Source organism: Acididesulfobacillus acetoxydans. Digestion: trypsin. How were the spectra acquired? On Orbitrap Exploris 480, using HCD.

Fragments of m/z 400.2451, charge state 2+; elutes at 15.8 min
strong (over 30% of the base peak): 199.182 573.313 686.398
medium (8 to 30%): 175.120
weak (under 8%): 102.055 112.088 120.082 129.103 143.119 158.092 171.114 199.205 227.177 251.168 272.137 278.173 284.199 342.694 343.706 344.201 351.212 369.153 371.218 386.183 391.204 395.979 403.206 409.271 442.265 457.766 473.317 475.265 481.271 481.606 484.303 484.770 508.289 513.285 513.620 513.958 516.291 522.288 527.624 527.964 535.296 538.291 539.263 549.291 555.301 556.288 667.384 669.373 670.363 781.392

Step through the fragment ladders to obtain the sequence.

The precursor, m/z 400.2451 with charge state 2+, has neutral mass 798.476 Da.

y-ion ladder, read starting at the C-terminus, from H2O plus a proton (19.018):
y1 175.120: +156.102 = R
y3 403.206: +228.086 = a gap that could be M + P, or N + N
y4 516.291: +113.085 = L/I
y5 573.313: +57.022 = G
y6 686.398: +113.085 = L/I
Remaining mass between the last y ion and MH+: 113.08 = L/I

In the b series, reading runs from the N-terminus and begins at a proton (1.007):
b2 227.177: +226.170 = tentatively L/I + L/I
b3 284.199: +57.022 = G

These steps get as far as LLGL[228.086 Da]R, leaving the gaps open. Each L may be isoleucine.

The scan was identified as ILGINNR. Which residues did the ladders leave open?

NN accounts for the 228.086 gap (calc. 228.086).
Peptide mass: 798.471 Da (calculated).

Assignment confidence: 99%
Peak assignments: 112.088 imm. R-NH3; 143.119 internal-LG-CO; 158.092 y1-NH3; 171.114 internal-LG; 175.120 y1; 199.182 a2; 227.177 b2; 272.137 y2-NH3; 284.199 b3; 343.706 y6^2; 386.183 y3-NH3; 403.206 y3; 516.291 y4; 556.288 y5-NH3; 573.313 y5; 669.373 y6-NH3; 686.398 y6